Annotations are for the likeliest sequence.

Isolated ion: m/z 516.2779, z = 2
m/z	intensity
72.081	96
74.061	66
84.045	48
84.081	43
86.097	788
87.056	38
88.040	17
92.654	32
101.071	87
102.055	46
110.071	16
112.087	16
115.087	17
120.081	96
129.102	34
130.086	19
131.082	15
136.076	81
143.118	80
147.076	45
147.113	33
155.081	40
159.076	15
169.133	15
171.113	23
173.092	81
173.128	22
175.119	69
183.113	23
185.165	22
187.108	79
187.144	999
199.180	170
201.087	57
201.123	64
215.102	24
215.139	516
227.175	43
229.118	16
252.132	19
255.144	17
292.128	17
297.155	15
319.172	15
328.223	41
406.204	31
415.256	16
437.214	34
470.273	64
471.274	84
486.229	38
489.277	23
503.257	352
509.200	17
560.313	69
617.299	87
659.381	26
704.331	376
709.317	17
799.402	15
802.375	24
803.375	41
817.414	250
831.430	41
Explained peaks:
175.119: y1
319.172: y3
406.204: y4
503.257: y5
252.132: y5 2+
617.299: y6
704.331: y7
817.414: y8
215.139: b2
328.223: b3
415.256: b4
486.229: y5-NH3
799.402: y8-H2O
74.061: a1
187.144: a2
173.128: internal IS-CO
183.113: internal IS-H2O
199.180: internal LI-CO
201.123: internal IS
227.175: internal LI
86.097: imm(L/I)
87.056: imm(N)
112.087: imm(R-NH3)
First choice: TLISNPSGSR
P(correct): 99%
Mods: none | Chemical formula: C42H74N14O16 | Monoisotopic mass: 1030.5407 Da | Precursor mass error: +0.5 ppm | Cleavages seen: 7 of 9 | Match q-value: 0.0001 | Organism: Sparus aurata | Observed mass: 1030.541 Da

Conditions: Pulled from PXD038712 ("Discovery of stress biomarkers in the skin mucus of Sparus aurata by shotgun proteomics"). The sample is from Sparus aurata. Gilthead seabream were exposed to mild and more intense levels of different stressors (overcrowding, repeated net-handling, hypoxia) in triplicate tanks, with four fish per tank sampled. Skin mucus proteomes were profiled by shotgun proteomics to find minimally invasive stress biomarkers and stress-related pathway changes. Sample conditions: material: skin mucus; treatment: hypoxia. Enzyme used for proteolysis: trypsin. The experiment used Q Exactive as its mass spectrometer.